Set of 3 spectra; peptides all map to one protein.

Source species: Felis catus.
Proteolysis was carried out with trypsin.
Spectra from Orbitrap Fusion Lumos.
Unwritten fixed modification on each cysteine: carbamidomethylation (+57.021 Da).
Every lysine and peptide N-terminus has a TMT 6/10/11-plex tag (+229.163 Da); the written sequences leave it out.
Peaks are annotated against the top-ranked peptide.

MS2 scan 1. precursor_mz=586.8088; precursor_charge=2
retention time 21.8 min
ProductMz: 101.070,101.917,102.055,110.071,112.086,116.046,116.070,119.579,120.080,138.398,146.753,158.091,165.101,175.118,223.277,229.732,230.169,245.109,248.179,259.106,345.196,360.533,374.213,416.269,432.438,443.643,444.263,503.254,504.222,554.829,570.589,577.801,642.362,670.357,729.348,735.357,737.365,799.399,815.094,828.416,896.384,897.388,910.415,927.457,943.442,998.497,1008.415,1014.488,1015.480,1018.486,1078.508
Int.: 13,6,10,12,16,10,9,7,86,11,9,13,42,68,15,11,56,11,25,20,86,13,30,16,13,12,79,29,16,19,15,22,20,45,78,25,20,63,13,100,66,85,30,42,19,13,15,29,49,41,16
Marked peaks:
  101.070 imm Q
  102.055 imm E
  112.086 imm R-NH3
  158.091 y1-NH3
  175.118 y1
  230.169 tag ion
  345.196 b1
  374.213 y3
  416.269 a2
  444.263 b2
  503.254 y4
  577.801 precursor-H2O++
  642.362 a4
  670.357 b4
  729.348 y6
  799.399 b5
  828.416 y7
  927.457 b6
  998.497 b7
Possible peptides: {"DVPEEQAR": "99%"}

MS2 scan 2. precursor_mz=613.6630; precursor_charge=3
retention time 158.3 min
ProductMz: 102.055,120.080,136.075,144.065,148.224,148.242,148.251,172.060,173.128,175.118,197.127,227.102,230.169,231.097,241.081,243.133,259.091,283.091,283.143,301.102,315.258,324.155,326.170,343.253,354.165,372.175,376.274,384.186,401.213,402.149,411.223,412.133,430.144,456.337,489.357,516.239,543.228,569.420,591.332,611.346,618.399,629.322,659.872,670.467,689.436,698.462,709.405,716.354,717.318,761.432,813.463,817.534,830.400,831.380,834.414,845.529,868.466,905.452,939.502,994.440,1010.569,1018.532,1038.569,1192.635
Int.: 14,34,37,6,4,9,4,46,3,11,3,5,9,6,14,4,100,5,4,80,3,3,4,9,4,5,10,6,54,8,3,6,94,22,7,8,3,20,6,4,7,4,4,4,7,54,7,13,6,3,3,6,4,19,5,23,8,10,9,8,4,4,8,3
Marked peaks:
  102.055 imm E
  120.080 imm F
  136.075 imm Y
  175.118 y1
  230.169 tag ion
  315.258 a1
  326.170 int. LDP
  343.253 b1
  384.186 y3-NH3
  401.213 y3
  456.337 b2
  516.239 y4
  569.420 b3
  629.322 y5
  670.467 a4
  698.462 b4
  716.354 y6
  817.534 a5
  831.380 y7
  845.529 b5
  994.440 y8
  1192.635 b8-H2O
Possible peptides: {"LLIEFYDSLDPER": "99%"}

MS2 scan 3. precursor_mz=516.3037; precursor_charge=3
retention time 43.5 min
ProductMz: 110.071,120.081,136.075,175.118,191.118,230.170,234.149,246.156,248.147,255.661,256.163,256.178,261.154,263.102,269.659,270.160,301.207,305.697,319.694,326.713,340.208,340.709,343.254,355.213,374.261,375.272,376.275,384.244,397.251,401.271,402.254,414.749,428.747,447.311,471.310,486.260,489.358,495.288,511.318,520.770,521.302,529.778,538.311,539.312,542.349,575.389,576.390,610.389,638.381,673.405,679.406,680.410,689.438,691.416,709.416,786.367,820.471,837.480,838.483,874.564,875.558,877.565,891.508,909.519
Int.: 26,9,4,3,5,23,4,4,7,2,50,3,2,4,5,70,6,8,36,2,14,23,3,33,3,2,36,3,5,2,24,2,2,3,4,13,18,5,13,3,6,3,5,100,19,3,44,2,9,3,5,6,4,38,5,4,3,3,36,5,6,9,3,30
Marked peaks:
  110.071 imm H
  120.081 imm F
  230.170 tag ion
  261.154 b3-H2O++
  263.102 int. FD
  270.160 b3++
  301.207 b1
  319.694 b4++
  355.213 b5++
  374.261 a2
  376.275 y1
  384.244 b2-H2O
  402.254 b2
  428.747 b6++
  486.260 b7++
  489.358 y2
  511.318 a3
  520.770 b8-H2O++
  521.302 b3-H2O
  529.778 b8++
  539.312 b3
  576.390 y3
  610.389 a4
  638.381 b4
  673.405 y4-H2O
  691.416 y4
  709.416 b5
  820.471 y5-H2O
  838.483 y5
  891.508 y6-H2O
  909.519 y6
Possible peptides: {"ATHVAFDSLK": "99%"}

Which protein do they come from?
Phospholipid/glycerol acyltransferase domain-containing protein (AGPAT5, A0ABI7VVJ4).

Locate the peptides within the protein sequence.
ATHVAFDSLK (210-219), DVPEEQAR (270-277), LLIEFYDSLDPER (292-304).

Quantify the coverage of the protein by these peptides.
31 of the 426 residues, or 7%.